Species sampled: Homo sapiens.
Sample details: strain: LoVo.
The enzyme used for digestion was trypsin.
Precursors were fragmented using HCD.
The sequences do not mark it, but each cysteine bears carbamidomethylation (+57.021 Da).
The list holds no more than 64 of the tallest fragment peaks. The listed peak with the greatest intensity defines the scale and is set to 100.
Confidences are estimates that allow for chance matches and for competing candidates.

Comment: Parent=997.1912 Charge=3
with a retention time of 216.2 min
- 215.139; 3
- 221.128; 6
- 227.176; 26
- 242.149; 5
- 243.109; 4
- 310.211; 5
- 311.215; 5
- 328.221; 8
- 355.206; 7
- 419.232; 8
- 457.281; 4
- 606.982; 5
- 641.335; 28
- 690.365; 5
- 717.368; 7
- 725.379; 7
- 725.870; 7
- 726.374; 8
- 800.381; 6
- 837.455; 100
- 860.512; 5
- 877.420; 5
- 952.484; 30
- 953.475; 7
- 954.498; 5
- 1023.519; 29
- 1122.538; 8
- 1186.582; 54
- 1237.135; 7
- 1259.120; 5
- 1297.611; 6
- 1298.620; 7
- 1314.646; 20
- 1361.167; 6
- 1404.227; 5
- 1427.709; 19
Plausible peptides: {"IITFTK(carb)NNQFQALLQYADPVSAQHAK": "about even", "(carb)-IITFTKNNQFQALLQYADPVSAQHAK": "less likely"}
From protein: Polypyrimidine tract-binding protein 1 (PTBP1, P26599)
Assignments, assuming the first: int(IT) at 215.139 | b2 at 227.176 | int(LQ) at 242.149 | int(NQ) at 243.109 | b3-H2O at 310.211 | b3 at 328.221 | y3 at 355.206 | y8²⁺ at 419.232 | b4-H2O at 457.281 | y6 at 641.335 | b12²⁺ at 725.379 | y8 at 837.455 | y9 at 952.484 | y10 at 1023.519 | y11 at 1186.582 | y12-NH3 at 1297.611 | y12-NH3+i at 1298.620 | y12 at 1314.646 | y13 at 1427.709